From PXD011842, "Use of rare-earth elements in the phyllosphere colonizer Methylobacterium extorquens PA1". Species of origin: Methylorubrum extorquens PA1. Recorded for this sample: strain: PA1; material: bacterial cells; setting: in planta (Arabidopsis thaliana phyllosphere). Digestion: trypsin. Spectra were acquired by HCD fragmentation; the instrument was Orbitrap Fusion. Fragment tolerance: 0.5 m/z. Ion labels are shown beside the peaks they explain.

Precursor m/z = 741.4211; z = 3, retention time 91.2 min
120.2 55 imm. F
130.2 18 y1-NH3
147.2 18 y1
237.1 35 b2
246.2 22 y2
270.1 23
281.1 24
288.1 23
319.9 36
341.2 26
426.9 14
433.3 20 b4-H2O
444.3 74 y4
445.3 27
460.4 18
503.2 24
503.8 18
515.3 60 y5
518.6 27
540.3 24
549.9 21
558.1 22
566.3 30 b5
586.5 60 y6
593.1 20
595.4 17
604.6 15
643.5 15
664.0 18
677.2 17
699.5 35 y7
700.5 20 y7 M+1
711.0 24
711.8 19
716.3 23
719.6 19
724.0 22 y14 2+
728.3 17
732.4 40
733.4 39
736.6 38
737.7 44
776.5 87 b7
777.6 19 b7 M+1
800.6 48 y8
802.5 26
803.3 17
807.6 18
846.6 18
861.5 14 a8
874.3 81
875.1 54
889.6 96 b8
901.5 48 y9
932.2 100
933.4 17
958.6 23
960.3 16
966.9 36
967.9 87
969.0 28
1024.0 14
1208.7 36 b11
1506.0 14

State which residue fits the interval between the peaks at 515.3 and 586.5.
The spacing of 71.2 matches alanine (A), whose residue mass is 71.0.

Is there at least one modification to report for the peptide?
No, none to report.

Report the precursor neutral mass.
2221.241 Da, calculated as (m/z − 1.00728) × 3.

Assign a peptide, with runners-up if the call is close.
HVITDPLLFGDLTTIAAPTVK
Confidence: 99%

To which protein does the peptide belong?
Decarboxylase, Thiamine pyrophosphate-requiring (TK0001_3364, A0A2N9ARM2), residues 156 to 176; it is shared, with other genes numbering 1.

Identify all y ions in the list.
y1, y2, y4, y5, y6, y7, y8, y9 and y14.

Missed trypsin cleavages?
None.

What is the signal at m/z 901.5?
The ion y9 accounts for m/z 901.5: the last 9 residues (TTIAAPTVK), charge 1+.